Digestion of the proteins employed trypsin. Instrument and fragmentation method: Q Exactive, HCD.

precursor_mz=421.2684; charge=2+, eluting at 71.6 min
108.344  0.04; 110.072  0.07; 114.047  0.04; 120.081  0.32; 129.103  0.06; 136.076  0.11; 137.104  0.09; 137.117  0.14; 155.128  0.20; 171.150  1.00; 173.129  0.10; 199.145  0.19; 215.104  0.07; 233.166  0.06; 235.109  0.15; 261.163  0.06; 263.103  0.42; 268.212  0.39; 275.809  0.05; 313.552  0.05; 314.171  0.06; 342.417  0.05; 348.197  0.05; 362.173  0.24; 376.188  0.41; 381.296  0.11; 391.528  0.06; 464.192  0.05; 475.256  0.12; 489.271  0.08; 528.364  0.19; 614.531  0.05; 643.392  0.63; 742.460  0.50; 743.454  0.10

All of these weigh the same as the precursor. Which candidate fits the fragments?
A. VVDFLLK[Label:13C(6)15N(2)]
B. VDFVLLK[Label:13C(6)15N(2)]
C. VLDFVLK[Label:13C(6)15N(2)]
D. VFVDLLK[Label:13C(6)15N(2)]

A.

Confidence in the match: confident
Marked peaks:
| m/z | ion |
|---|---|
| 120.08 | immonium F |
| 137.12 | y1-H2O |
| 155.13 | y1 |
| 171.15 | a2 |
| 199.15 | b2 |
| 215.10 | internal-VD |
| 233.17 | internal-FL-CO |
| 235.11 | internal-DF-CO |
| 261.16 | internal-FL |
| 263.10 | internal-DF |
| 268.21 | y2 |
| 314.17 | b3 |
| 362.17 | internal-VDF |
| 376.19 | internal-DFL |
| 381.30 | y3 |
| 475.26 | internal-VDFL |
| 489.27 | internal-DFLL |
| 528.36 | y4 |
| 643.39 | y5 |
| 742.46 | y6 |